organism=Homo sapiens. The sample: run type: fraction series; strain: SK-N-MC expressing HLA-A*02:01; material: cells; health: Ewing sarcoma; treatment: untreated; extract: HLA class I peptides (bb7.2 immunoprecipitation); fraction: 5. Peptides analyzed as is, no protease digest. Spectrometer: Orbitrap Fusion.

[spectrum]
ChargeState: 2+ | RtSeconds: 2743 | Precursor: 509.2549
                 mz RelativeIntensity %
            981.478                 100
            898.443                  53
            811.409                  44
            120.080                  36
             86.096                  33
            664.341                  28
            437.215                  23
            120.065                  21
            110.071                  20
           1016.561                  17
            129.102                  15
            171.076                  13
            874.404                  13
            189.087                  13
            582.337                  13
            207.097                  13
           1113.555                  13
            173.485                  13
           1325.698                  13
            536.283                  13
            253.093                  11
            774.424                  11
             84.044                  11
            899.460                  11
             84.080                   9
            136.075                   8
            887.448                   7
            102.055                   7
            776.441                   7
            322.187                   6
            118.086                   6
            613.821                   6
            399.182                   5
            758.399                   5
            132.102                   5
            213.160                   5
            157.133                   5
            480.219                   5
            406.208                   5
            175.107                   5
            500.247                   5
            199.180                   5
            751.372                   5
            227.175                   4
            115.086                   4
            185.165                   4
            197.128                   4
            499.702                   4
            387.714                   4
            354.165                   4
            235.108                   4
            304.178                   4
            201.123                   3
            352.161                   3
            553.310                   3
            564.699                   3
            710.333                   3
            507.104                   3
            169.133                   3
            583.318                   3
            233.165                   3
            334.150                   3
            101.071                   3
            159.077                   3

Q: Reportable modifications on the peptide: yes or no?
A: None.

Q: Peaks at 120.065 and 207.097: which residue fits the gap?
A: It works out to 87.032, which fits serine (S) (residue mass 87.032).

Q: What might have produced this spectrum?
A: {"ALHDVQFST": "high, 99%"}

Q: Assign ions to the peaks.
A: b8 = 898.44 | b7 = 811.41 | immonium F = 120.08 | immonium L/I = 86.10 | b6 = 664.34 | b4 = 437.22 | y1 = 120.07 | immonium H = 110.07 | y2-H2O = 189.09 | y2 = 207.10 | b5 = 536.28 | internal-HD = 253.09 | immonium Q-NH3 = 84.04 | y1-H2O = 102.06 | b3 = 322.19 | a2 = 157.13 | internal-HDVQ = 480.22 | b7^2 = 406.21 | precursor-H2O^2 = 500.25 | y3 = 354.17 | internal-FS = 235.11 | b3-H2O = 304.18 | internal-HDV = 352.16 | immonium Q = 101.07

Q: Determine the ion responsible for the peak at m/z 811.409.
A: m/z 811.409 is labelled b7, which refers to the first 7 residues (ALHDVQF), charge 1+.

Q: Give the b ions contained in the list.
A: b3, b4, b5, b6, b7 and b8.

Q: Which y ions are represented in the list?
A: y1, y2 and y3.

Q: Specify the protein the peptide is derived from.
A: Phosphatidylinositol 4-phosphate 3-kinase C2 domain-containing subunit alpha (PIK3C2A, O00443), residues 1017 to 1025.